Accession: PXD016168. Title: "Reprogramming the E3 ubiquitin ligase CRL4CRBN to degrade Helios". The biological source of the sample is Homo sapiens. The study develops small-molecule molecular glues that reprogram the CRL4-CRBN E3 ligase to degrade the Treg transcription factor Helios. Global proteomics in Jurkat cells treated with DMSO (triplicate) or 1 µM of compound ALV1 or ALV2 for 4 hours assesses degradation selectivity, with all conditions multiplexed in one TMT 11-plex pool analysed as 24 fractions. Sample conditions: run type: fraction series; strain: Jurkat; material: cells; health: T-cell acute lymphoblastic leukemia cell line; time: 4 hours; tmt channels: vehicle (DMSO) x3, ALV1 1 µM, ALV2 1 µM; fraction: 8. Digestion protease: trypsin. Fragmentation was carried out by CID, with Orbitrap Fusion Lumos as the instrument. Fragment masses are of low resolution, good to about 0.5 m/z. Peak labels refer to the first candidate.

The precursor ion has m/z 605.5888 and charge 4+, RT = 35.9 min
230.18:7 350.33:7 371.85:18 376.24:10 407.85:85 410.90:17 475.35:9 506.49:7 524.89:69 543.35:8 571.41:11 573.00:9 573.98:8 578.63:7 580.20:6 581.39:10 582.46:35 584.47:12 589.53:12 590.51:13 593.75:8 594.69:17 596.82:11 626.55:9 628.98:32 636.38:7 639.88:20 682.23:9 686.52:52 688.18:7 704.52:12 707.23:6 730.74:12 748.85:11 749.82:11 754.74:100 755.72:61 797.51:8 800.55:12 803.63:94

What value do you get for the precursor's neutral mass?
The expression (m/z − 1.00728) × 4 evaluates to 2418.326 Da.

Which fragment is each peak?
{"b4²⁺": 350.33, "y1": 376.24, "b5²⁺": 407.85, "y3²⁺": 410.90, "y4²⁺": 475.35, "y5²⁺": 524.89, "b3": 543.35, "b8²⁺": 571.41, "y6²⁺": 582.46, "y12³⁺": 626.55, "b9²⁺": 628.98, "y7²⁺": 639.88, "b14³⁺ or b4-NH3": 682.23, "b10²⁺": 686.52, "y8²⁺": 704.52, "y14³⁺": 707.23, "y9²⁺": 754.74, "b5-NH3": 797.51, "b12²⁺": 800.55, "y10²⁺": 803.63}

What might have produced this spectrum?
(+229.16)-ALERDPTEDDVESK(+229.16)K(+229.16), probability 99%

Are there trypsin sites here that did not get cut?
The missed-cleavage count is 2, with no cut after R4 and K14.